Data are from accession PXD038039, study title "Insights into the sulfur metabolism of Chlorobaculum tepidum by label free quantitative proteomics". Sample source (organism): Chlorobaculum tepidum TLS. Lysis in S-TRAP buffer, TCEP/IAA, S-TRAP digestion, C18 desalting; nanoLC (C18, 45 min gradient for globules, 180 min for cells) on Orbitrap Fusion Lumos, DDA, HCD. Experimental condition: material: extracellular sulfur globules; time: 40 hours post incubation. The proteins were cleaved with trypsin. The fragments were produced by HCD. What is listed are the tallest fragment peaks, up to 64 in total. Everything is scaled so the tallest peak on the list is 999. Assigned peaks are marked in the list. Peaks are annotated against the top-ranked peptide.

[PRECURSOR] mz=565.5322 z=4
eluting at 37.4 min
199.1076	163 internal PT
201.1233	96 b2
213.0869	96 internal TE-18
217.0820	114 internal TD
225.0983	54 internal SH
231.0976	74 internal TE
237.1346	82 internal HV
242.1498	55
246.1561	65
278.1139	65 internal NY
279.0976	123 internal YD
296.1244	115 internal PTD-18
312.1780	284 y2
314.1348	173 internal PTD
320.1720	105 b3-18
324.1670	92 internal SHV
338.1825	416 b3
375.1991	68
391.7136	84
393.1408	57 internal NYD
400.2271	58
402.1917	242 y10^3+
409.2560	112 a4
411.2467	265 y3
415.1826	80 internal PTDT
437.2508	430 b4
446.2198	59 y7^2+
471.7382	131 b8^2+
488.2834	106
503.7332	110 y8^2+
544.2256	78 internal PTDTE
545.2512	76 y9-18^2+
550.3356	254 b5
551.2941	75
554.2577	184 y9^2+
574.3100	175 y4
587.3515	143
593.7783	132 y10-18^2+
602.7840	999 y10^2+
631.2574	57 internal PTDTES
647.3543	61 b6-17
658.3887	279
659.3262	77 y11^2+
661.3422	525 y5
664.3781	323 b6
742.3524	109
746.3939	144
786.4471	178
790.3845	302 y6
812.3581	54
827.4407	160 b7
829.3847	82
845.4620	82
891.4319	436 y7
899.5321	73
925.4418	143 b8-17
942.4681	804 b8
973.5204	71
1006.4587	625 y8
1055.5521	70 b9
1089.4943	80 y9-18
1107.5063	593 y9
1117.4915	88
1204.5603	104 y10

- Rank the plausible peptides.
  {"ISHVINYDIPTDTESYVHR": "confident, 99%"}

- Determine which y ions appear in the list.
  y2, y3, y4, y5, y6, y7, y8, y9, y10 and y11.

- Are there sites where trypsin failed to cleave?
  Zero.

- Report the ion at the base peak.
  The ion observed at m/z 602.7840 is y10^2+. It represents the last 10 residues (PTDTESYVHR), charge 2+.